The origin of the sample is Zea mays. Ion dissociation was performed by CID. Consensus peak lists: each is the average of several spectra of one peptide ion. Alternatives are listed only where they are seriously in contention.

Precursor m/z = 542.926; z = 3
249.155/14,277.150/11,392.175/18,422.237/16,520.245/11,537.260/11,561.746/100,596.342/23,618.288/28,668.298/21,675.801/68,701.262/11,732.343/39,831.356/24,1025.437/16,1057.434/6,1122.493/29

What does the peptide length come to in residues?
A total of 13 residues.

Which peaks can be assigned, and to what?
a2 at 249.155, b2 at 277.150, b3 at 392.175, y3 at 422.237, y4 at 537.260, y9 2+ at 561.746, y10 2+ at 618.288, y5 at 668.298, y11 2+ at 675.801, PGHYMD internal at 701.262, y12 2+ at 732.343, y6 at 831.356, y8 at 1025.437, y9 at 1122.493

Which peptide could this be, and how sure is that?
YLDLPGHYMDQFK (99%)